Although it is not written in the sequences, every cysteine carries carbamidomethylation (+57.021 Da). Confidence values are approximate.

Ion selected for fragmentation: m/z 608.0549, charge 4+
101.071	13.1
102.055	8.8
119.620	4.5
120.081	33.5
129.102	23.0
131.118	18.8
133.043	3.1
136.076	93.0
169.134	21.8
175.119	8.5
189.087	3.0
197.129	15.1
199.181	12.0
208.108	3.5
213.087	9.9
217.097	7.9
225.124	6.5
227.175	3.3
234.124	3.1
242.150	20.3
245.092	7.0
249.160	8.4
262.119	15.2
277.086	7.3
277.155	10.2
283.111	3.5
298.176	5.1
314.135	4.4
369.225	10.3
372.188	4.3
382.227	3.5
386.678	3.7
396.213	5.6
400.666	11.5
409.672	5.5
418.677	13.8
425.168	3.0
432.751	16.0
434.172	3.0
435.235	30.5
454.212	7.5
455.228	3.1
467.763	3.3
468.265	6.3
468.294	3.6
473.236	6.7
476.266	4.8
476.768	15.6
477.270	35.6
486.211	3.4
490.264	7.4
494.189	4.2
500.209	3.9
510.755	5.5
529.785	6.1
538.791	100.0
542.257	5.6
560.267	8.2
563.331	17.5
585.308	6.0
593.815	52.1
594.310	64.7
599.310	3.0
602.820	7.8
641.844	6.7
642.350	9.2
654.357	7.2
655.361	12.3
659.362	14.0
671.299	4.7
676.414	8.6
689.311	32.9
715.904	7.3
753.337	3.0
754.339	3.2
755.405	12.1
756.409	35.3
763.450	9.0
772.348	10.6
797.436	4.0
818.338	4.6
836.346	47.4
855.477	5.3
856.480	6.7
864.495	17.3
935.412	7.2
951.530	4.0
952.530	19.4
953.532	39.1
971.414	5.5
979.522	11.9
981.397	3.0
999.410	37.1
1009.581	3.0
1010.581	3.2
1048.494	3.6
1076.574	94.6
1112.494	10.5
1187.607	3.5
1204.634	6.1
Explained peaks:
175.119  y1
435.235  y3
563.331  y4
676.414  y5
763.450  y6
382.227  y6++
864.495  y7
432.751  y7++
979.522  y8
490.264  y8++
1076.574  y9
538.791  y9++
1204.634  y10
602.820  y10++
659.362  y11++
715.904  y12++
797.436  y13++
372.188  b4
473.236  b5
560.267  b6
689.311  b7
836.346  b8
418.677  b8++
999.410  b9
500.209  b9++
1112.494  b10
529.785  y9-H2O++
1187.607  y10-NH3
593.815  y10-H2O++
594.310  y10-NH3++
455.228  b5-H2O
542.257  b6-H2O
671.299  b7-H2O
772.348  b8-CH4SO
818.338  b8-H2O
409.672  b8-H2O++
935.412  b9-CH4SO
981.397  b9-H2O
1048.494  b10-CH4SO
971.414  a9
189.087  int. TS
199.181  int. LI-CO
213.087  int. PD
227.175  int. LI
242.150  int. IQ
249.160  int. YL-CO
277.086  int. EM[Oxidation]
277.155  int. YL
314.135  int. PDT
642.350  int. PDTSIK
101.071  Imm-Q
102.055  Imm-E
136.076  Imm-Y
First choice: KGGETSEM[Oxidation]YLIQPDTSIKPYR - firm
PTMs: oxidation on M8
Chemical formula: C106H169N27O36S
Intensity explained: 66%
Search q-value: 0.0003
From protein: Fibrinogen beta chain (Fgb, Q8K0E8)
Observed mass: 2428.190 Da
Order not fixed by the main ion series: K1-E4, P19-Y20
Likely also present: FNPVTGEVPPR, charge 2, m/z 606.82; its peaks: b2 262.119, y3 369.225, y4 468.294, y6 654.357, y7 755.405, y9 951.530

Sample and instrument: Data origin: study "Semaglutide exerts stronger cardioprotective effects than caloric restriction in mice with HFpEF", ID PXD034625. The analysed material came from Mus musculus. Proteins from plasma digested with trypsin, peptides fractionated offline (Dionex Ultimate 3000), separated by Easy-nLC 1200 and measured on Orbitrap Exploris 480 or Q Exactive HF; DDA library runs, DIA for samples. Experimental condition: material: blood plasma. The protein sample was treated with trypsin for digestion. Which fragmentation method? HCD.